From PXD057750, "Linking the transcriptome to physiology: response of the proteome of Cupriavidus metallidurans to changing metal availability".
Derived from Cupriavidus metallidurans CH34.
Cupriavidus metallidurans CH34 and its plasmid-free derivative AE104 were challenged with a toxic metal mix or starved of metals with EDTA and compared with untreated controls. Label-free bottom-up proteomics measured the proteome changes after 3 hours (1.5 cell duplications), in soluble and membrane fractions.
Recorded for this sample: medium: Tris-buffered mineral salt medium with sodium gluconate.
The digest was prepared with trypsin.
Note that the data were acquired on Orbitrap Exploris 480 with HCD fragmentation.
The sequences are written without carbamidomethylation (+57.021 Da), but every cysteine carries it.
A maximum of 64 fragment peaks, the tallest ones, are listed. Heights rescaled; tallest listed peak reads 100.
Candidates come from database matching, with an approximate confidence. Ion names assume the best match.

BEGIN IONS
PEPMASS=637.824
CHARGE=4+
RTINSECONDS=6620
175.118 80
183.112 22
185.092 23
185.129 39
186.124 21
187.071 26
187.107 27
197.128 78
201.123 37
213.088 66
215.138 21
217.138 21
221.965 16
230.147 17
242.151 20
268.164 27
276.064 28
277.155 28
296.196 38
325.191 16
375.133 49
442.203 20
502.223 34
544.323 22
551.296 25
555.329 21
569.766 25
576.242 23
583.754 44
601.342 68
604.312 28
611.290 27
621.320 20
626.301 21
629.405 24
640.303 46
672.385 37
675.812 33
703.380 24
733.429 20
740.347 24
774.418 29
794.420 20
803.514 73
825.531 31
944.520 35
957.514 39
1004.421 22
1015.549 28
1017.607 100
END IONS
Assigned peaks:
175.118,y(1)
544.323,y(5)
601.342,y(6)
672.385,y(7)
957.514,y(10)
502.223,b(9)++
583.754,b(10)++
640.303,b(11)++
675.812,b(12)++
626.301,b(17)+++
Proposed sequence: RFHEGM(ox)GTAYLAQIGEVAGAALNR
Probability correct: 90%
Modifications: oxidation on M6
Theoretical neutral mass: 2547.2652 Da
Explained intensity: 25%
Bonds covered: 9 of 23
Precursor neutral mass: 2547.267 Da
Order taken from the database: R1-A9, Q13-I14, G15-V17, A20-N23